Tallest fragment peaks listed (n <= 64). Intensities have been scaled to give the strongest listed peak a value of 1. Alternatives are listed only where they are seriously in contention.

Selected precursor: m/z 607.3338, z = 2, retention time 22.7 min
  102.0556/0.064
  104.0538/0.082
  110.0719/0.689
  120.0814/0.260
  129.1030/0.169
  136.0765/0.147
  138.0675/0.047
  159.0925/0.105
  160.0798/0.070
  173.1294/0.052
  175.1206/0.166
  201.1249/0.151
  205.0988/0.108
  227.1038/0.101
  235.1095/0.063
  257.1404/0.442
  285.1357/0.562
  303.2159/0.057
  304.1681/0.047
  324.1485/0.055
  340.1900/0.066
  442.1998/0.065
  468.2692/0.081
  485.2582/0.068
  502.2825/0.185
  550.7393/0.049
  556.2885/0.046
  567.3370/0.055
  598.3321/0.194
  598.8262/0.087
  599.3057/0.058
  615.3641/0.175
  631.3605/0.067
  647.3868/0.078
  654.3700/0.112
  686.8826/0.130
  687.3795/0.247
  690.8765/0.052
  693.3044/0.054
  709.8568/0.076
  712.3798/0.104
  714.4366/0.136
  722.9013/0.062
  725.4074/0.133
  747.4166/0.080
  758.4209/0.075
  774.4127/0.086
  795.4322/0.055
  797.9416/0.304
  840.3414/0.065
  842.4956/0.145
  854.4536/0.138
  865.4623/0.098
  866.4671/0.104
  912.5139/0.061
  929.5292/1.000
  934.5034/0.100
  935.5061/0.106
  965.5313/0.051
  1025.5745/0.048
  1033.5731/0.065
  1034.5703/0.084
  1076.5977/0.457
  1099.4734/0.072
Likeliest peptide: HFSQVLPMVR, confident
Calculated monoisotopic mass: 1212.6437 Da; Mass error: +7.7 ppm; Bonds covered: 7 of 9; From protein: Uncharacterized protein (C3Y92_04575, A0A4P6HIC2); Position in protein: 48-57; Neutral mass: 1212.653 Da
Assignments:
y1+ 175.1206
y4+ 502.2825
y5+ 615.3641
y6+ 714.4366
y7+ 842.4956
y8+ 929.5292
y9+ 1076.5977
b2+ 285.1357
b6+ 712.3798
y4-NH3+ 485.2582
a2+ 257.1404
precursor-H2O++ 598.3321
int FS 235.1095
M immonium 104.0538
H immonium 110.0719
F immonium 120.0814

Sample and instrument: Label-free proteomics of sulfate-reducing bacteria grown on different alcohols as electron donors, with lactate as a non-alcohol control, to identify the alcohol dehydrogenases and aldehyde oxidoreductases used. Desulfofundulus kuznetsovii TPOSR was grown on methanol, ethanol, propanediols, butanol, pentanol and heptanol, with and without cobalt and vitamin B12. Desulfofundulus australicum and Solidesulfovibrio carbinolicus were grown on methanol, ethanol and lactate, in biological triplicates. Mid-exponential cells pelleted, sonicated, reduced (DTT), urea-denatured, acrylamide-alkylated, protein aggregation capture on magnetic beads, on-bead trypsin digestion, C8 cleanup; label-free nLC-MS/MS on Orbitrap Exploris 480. The sample: material: cells; genotype: wild type; treatment: electron donor: ethanol; dose: 20 mM; medium: sulfate basal medium with cobalt and vitamin B12; time: mid-exponential phase. For digestion, trypsin was used. MS2 spectra: HCD, acquired on Orbitrap Exploris 480.